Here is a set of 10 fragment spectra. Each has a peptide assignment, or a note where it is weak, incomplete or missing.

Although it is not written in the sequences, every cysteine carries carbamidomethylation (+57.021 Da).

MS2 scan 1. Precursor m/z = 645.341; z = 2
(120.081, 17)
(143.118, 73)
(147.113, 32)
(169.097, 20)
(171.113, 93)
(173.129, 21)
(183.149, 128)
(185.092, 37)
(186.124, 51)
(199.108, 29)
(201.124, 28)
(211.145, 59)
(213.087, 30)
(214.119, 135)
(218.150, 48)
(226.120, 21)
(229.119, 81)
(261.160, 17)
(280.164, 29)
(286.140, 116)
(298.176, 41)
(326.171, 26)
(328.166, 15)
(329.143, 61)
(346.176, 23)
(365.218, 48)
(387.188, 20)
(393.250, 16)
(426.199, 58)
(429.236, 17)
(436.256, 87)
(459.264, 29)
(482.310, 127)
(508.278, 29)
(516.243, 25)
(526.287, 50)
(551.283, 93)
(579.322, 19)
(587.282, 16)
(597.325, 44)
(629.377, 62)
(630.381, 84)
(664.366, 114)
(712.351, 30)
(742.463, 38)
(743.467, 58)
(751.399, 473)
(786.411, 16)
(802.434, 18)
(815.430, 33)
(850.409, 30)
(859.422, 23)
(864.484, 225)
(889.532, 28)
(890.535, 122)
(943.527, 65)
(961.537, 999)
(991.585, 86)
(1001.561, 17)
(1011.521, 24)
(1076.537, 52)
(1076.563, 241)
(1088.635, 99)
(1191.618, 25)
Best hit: (carb)-GIDPLSLDAFAK
Conf.: very likely
Chemical formula: C58H92N14O19; Order taken from the database: G1-I2
What each peak is: 147.113 (y(1)+), 218.150 (y(2)+), 365.218 (y(3)+), 436.256 (y(4)+), 551.283 (y(5)+), 664.366 (y(6)+), 751.399 (y(7)+), 864.484 (y(8)+), 961.537 (y(9)+), 1076.563 (y(10)+), 214.119 (b(2)+), 329.143 (b(3)+), 426.199 (b(4)+), 201.124 (y(2)-NH3+), 943.527 (y(9)-H2O+), 186.124 (a(2)+), 183.149 (int(PL-CO)), 185.092 (int(DP-CO)), 211.145 (int(PL)), 213.087 (int(DP)), 229.119 (int(ID)), 280.164 (int(PLS-H2O)), 298.176 (int(PLS)), 326.171 (int(IDP)), 387.188 (int(SLDA)), 429.236 (int(LSLD)), 526.287 (int(PLSLD)), 597.325 (int(PLSLDA)), 120.081 (imm(F))

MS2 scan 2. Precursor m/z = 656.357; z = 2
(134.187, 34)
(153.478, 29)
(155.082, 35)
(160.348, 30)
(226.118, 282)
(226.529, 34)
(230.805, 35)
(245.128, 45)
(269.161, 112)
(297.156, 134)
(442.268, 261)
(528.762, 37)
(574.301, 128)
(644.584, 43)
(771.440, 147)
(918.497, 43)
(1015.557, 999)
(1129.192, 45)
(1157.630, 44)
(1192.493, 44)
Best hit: GPAAPFSGGKPPTK
Conf.: very likely
Chemical formula: C60H94N16O17; Taxon: Trichoplusia ni; Order taken from the database: G1-P2, S7-K10, P11-K14
What each peak is: 442.268 (y(4)+), 771.440 (y(8)+), 918.497 (y(9)+), 1015.557 (y(10)+), 1157.630 (y(12)+), 155.082 (b(2)+), 226.118 (b(3)+), 297.156 (b(4)+), 574.301 (b(13)-H2O++), 269.161 (a(4)+), 245.128 (int(PF))

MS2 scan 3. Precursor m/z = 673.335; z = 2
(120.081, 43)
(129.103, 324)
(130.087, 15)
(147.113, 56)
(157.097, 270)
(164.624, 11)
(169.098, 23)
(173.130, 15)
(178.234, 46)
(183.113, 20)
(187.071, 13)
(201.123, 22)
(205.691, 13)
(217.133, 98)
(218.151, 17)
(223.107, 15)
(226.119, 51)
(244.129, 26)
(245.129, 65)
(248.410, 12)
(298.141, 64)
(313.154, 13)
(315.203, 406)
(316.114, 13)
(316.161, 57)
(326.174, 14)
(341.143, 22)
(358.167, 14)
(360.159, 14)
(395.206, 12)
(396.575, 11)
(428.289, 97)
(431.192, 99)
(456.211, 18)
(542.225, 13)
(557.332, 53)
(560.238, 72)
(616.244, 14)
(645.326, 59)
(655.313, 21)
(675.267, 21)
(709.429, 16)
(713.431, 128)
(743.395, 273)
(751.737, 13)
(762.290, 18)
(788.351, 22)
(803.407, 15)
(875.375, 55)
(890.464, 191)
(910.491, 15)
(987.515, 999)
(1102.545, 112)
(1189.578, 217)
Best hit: (carb)-LSDPFADELPAK
Conf.: very likely
Chemical formula: C60H92N14O21; Taxon: Trichoplusia ni; Order taken from the database: A6-D7
What each peak is: 147.113 (y(1)+), 218.151 (y(2)+), 315.203 (y(3)+), 428.289 (y(4)+), 557.332 (y(5)+), 743.395 (y(7)+), 890.464 (y(8)+), 987.515 (y(9)+), 1102.545 (y(10)+), 1189.578 (y(11)+), 157.097 (b(1)+), 244.129 (b(2)+), 456.211 (b(4)+), 130.087 (y(1)-NH3+), 201.123 (y(2)-NH3+), 226.119 (b(2)-H2O+), 341.143 (b(3)-H2O+), 129.103 (a(1)+), 169.098 (int(PA)), 187.071 (int(AD)), 217.133 (int(PF-CO)), 245.129 (int(PF)), 316.114 (int(ADE)), 360.159 (int(DPF)), 431.192 (int(DPFA)), 560.238 (int(PFADE)), 120.081 (imm(F))

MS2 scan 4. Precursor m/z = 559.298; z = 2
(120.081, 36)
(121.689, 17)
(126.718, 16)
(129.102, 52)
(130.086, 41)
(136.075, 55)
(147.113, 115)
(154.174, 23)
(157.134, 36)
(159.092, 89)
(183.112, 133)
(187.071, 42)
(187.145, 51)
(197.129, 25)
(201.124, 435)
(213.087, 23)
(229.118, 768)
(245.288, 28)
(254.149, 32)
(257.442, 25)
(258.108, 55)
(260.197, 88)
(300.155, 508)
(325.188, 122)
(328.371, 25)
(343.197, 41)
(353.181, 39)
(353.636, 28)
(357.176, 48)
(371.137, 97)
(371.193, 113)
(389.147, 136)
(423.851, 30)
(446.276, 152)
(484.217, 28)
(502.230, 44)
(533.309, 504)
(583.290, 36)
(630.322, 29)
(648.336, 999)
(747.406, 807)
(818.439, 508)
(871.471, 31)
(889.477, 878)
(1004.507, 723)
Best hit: LDAAVN(deam)SWLK
Conf.: near certain
Chemical formula: C51H80N12O16; Taxon: Trichoplusia ni; Order taken from the database: none
What each peak is: 147.113 (y(1)+), 260.197 (y(2)+), 446.276 (y(3)+), 533.309 (y(4)+), 648.336 (y(5)+), 747.406 (y(6)+), 818.439 (y(7)+), 889.477 (y(8)+), 1004.507 (y(9)+), 229.118 (b(2)+), 300.155 (b(3)+), 371.193 (b(4)+), 129.102 (y(1)-H2O+), 130.086 (y(1)-NH3+), 630.322 (y(5)-H2O+), 871.471 (y(8)-H2O+), 353.181 (b(4)-H2O+), 201.124 (a(2)+), 343.197 (a(4)+), 187.071 (int(DA)), 258.108 (int(DAA)), 357.176 (int(DAAV)), 371.137 (int(N(deam)SW-H2O)), 389.147 (int(N(deam)SW)), 502.230 (int(N(deam)SWL)), 159.092 (imm(W))

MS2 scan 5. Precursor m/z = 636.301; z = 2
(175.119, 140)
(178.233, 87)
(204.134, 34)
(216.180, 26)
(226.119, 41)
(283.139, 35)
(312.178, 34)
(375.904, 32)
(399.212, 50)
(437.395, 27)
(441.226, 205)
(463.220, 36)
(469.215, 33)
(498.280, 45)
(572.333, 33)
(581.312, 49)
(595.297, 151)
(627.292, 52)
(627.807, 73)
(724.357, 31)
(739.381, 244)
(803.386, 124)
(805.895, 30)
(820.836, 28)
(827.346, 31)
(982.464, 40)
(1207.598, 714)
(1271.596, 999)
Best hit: KN(-nh3)GWGTM(ox)VSHR
Conf.: toss-up
What each peak is: 175.119 (y(1)+), 312.178 (y(2)+), 399.212 (y(3)+), 498.280 (y(4)+), 803.386 (y(7)+), 226.119 (b(2)+), 283.139 (b(3)+), 469.215 (b(4)+), 627.292 (b(6)+), 739.381 (y(7)-CH4SO+), 441.226 (a(4)+), 1271.596 (p+)

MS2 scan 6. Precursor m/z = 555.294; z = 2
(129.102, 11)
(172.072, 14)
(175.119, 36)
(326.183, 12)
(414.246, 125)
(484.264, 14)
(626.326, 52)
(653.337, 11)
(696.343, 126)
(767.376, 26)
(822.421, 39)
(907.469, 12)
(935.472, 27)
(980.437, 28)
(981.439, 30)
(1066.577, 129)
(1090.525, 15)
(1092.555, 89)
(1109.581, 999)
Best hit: (carb)-GAVGRPDAPAR
Conf.: likely
What each peak is: 175.119 (y(1)+), 414.246 (y(4)+), 626.326 (y(6)+), 172.072 (b(2)+), 484.264 (b(5)+), 696.343 (b(7)+), 767.376 (b(8)+), 935.472 (b(10)+), 326.183 (y(3)-NH3+), 822.421 (y(8)-NH3+), 1109.581 (p+)

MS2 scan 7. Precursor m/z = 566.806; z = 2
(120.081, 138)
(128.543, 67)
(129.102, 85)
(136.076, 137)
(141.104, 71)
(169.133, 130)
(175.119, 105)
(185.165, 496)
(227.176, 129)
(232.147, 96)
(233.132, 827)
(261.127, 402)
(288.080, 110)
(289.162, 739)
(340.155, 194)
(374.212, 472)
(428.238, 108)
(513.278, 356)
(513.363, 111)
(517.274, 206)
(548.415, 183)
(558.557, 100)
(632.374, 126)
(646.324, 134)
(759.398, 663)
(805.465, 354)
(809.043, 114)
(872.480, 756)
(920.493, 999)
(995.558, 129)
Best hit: M(ox)ILLEIN(deam)NR
Conf.: very likely
Chemical formula: C48H85N13O16S; Order taken from the database: M1-I2, I6-N7
What each peak is: 175.119 (y(1)+), 289.162 (y(2)+), 517.274 (y(4)+), 646.324 (y(5)+), 759.398 (y(6)+), 872.480 (y(7)+), 261.127 (b(2)+), 374.212 (b(3)+), 428.238 (y(7)-NH3++), 233.132 (a(2)+), 227.176 (int(IL))

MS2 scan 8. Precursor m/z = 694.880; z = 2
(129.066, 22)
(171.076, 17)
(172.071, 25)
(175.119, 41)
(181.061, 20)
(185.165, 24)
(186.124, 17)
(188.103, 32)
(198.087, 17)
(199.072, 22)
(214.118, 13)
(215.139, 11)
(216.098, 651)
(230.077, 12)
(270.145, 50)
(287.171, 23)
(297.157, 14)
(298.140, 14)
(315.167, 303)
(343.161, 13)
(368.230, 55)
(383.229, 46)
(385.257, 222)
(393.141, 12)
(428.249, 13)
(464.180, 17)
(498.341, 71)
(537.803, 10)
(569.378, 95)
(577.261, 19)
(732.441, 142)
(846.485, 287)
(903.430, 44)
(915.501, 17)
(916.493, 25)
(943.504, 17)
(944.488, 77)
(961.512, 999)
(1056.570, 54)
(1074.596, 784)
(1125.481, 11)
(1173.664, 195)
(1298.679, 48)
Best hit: TNVLN(deam)NYALPLR
Conf.: near certain
Chemical formula: C62H101N17O19; Taxon: Trichoplusia ni; Order taken from the database: T1-N2, P10-L11
What each peak is: 175.119 (y(1)+), 385.257 (y(3)+), 498.341 (y(4)+), 569.378 (y(5)+), 732.441 (y(6)+), 846.485 (y(7)+), 961.512 (y(8)+), 1074.596 (y(9)+), 537.803 (y(9)++), 1173.664 (y(10)+), 216.098 (b(2)+), 315.167 (b(3)+), 428.249 (b(4)+), 368.230 (y(3)-NH3+), 944.488 (y(8)-NH3+), 198.087 (b(2)-H2O+), 199.072 (b(2)-NH3+), 297.157 (b(3)-H2O+), 298.140 (b(3)-NH3+), 188.103 (a(2)+), 287.171 (a(3)+), 186.124 (int(NV-CO)), 214.118 (int(NV)), 230.077 (int(N(deam)N)), 343.161 (int(LN(deam)N)), 393.141 (int(N(deam)NY)), 464.180 (int(N(deam)NYA))

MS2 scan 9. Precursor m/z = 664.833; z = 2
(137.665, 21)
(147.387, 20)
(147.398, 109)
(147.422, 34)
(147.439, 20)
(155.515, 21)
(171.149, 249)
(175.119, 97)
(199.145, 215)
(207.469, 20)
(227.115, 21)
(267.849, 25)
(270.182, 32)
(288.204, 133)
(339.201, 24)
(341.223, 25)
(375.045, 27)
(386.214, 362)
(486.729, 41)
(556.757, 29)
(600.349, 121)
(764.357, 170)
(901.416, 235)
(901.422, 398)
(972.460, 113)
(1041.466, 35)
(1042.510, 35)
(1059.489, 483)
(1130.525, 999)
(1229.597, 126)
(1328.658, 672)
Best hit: VVASAHD(-h2o)SYELR
Conf.: toss-up
Alternative assignments: VVASAHDS(-h2o)YELR (long shot); VVASAHDSYE(-h2o)LR (long shot)
What each peak is for the leading candidate: 175.119 (y(1)+), 288.204 (y(2)+), 764.357 (y(6)+), 901.416 (y(7)+), 972.460 (y(8)+), 486.729 (y(8)++), 1059.489 (y(9)+), 1130.525 (y(10)+), 1229.597 (y(11)+), 199.145 (b(2)+), 270.182 (b(3)+), 1041.466 (b(10)+), 556.757 (y(10)-H2O++), 339.201 (b(4)-H2O+), 171.149 (a(2)+), 1328.658 (p+)

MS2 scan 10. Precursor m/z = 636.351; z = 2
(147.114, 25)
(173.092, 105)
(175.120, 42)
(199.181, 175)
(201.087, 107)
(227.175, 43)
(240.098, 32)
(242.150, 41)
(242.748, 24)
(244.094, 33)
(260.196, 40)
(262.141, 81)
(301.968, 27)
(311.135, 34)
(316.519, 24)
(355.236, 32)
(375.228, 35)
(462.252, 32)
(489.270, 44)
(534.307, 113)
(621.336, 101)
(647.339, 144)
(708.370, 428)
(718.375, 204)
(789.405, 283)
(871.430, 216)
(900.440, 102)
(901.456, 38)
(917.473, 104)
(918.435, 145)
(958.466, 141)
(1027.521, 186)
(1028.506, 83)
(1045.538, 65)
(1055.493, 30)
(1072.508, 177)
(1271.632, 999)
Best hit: LIQQAAGTNN(deam)LK
Conf.: very likely
Alternative assignments: LIQQAAGTN(deam)NLK (long shot)
Chemical formula: C54H94N16O19; Order taken from the database: G7-T8
What each peak is for the leading candidate: 147.114 (y(1)+), 260.196 (y(2)+), 375.228 (y(3)+), 489.270 (y(4)+), 647.339 (y(6)+), 718.375 (y(7)+), 789.405 (y(8)+), 917.473 (y(9)+), 1045.538 (y(10)+), 227.175 (b(2)+), 355.236 (b(3)+), 900.440 (y(9)-NH3+), 1027.521 (y(10)-H2O+), 1028.506 (y(10)-NH3+), 199.181 (a(2)+)

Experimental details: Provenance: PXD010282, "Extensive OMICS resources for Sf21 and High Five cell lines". The study's record names Spodoptera frugiperda and Trichoplusia ni. The sample was digested using trypsin. Multiply charged fragments may be listed at their singly charged m/z, since the data were charge-deconvoluted.